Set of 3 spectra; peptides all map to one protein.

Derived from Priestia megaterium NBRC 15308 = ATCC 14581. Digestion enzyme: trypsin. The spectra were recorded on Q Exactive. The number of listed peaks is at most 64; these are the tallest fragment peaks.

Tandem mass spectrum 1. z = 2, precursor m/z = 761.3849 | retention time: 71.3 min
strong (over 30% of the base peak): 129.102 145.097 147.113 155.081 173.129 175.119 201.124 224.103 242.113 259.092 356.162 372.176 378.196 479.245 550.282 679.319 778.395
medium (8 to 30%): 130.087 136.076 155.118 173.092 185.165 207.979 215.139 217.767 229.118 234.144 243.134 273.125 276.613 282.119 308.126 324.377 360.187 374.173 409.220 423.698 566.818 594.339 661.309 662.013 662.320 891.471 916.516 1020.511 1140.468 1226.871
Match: ATSIEEIVEATGSSK
Match confidence: almost certain
Other possibilities: none in contention
Fragment assignments:
  129.102 y1-H2O
  130.087 y1-NH3
  145.097 a2
  147.113 y1
  155.081 b2-H2O
  173.092 b2
  173.129 int SI-CO
  201.124 int SI
  215.139 int IE-CO
  229.118 int VE
  234.144 y2
  242.113 b3-H2O
  243.134 int IE
  259.092 int EE
  360.187 y4-H2O
  372.176 int IEE
  378.196 y4
  479.245 y5
  550.282 y6
  661.309 y7-H2O
  679.319 y7
  778.395 y8
  891.471 y9
  1020.511 y10

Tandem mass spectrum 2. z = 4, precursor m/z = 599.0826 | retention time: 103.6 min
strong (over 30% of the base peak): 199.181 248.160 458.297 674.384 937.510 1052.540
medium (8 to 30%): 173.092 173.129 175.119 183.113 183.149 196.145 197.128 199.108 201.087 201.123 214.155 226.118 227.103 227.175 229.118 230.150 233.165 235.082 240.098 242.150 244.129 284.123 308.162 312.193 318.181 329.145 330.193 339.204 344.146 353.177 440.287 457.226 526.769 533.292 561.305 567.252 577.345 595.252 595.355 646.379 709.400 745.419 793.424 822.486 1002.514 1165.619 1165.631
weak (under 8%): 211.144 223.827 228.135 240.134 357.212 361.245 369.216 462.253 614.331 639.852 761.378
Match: DKLFGIAEQIILDDLNHPLTK
Match confidence: almost certain
Other possibilities: none in contention
Fragment assignments:
  173.092 int AE-CO
  183.149 int PL-CO
  199.181 int II-CO
  201.087 int AE
  201.123 int LD-CO
  211.144 int PL
  214.155 int QI-CO
  226.118 b2-H2O
  227.103 b2-NH3
  227.175 int II
  228.135 int LN
  229.118 int LD
  230.150 y2-H2O
  242.150 int QI
  244.129 b2
  248.160 y2
  312.193 int PLT
  318.181 int LFG
  329.145 int AEQ
  339.204 b3-H2O
  344.146 int LDD
  357.212 b3
  361.245 y3
  440.287 y4-H2O
  457.226 int ILDD
  458.297 y4
  526.769 y9++
  561.305 b5
  577.345 y5-H2O
  595.355 y5
  639.852 y11++
  674.384 b6
  709.400 y6
  745.419 b7
  822.486 y7
  937.510 y8
  1002.514 b9
  1052.540 y9
  1165.619 y10

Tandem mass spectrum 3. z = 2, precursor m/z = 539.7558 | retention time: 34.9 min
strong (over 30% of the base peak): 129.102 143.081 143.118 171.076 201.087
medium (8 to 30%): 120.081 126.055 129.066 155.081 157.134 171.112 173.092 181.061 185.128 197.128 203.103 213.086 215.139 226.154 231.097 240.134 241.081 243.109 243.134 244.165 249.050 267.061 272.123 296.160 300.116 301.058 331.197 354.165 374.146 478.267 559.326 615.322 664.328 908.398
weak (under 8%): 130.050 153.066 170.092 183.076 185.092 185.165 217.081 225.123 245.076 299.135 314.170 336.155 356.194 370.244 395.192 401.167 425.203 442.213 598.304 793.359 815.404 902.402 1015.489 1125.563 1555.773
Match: GIDEGEFSPK
Match confidence: almost certain
Other possibilities: none in contention
Fragment assignments:
  120.081 immonium F
  129.102 y1-H2O
  143.118 a2
  171.112 b2
  226.154 y2-H2O
  244.165 y2
  314.170 y3-NH3
  331.197 y3
  478.267 y4
  664.328 y6
  908.398 y8

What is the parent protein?
Bacterial regulatory s, tetR family protein (BG04_4465, A0A0B6A5X4).

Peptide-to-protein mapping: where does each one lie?
ATSIEEIVEATGSSK (30-44), DKLFGIAEQIILDDLNHPLTK (85-105), GIDEGEFSPK (142-151).

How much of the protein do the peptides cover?
Covered residues: 46/199 (23%).